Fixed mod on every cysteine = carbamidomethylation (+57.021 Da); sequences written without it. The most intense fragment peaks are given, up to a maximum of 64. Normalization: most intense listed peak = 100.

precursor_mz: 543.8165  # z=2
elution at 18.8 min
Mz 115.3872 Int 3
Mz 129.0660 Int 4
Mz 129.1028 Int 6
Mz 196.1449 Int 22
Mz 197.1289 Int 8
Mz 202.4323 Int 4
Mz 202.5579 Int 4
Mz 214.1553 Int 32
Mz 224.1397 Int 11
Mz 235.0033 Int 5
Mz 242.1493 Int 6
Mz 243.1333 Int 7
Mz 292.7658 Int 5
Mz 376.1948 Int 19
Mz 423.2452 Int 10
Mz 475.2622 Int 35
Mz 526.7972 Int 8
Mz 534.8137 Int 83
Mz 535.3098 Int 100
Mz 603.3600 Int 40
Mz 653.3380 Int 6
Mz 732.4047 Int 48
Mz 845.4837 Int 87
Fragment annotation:
- y3, 376.1948
- y4, 475.2622
- y5, 603.3600
- y6, 732.4047
- y7, 845.4837
- y7^2, 423.2452
- b2, 242.1493
- b2-18, 224.1397
- a2, 214.1553
- prec-18^2, 534.8137
- prec-17^2, 535.3098
- int LE, 243.1333
Sequence: QILEKVNSR, probability 99%
Chemical formula: C46H83N15O15
Calculated monoisotopic mass: 1085.6193 Da
Share of listed intensity explained: 86%
Cleavages seen: 5 of 8
Source protein: G protein-coupled receptor kinase 6 (GRK6, P43250)
Location: 236-244
Organism: Homo sapiens
Precursor neutral mass: 1085.618 Da
Residues whose order the peaks leave open: Q1-I2, N7-R9

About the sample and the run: Taxon: Homo sapiens. Protease used: trypsin. The data were collected using HCD fragmentation.